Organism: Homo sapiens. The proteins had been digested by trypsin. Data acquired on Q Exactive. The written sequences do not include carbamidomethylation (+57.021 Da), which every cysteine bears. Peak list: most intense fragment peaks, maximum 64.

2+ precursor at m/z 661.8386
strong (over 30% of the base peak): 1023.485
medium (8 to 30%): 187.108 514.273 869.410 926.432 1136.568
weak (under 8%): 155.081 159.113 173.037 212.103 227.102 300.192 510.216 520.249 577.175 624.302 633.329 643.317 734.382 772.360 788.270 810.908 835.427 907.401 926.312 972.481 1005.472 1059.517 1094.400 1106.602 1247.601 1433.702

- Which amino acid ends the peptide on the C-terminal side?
  Arginine, symbol R.

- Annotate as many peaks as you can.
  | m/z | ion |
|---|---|
| 514.27 | y5 |
| 643.32 | y6 |
| 772.36 | y7 |
| 869.41 | y8 |
| 926.43 | y9 |
| 1023.49 | y10 |
| 1136.57 | y11 |
| 187.11 | b2 |
| 300.19 | b3 |
| 1005.47 | y10-H2O |
| 159.11 | a2 |
| 155.08 | int PG |
| 212.10 | int PGG |
| 227.10 | int PE |
| 510.22 | int PGPEE |

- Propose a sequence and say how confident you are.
  SVLPGPEEPGGQR
Conf.: 99%

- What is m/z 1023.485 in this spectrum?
  m/z 1023.485 corresponds to y10, i.e. the last 10 residues (PGPEEPGGQR), charge 1+.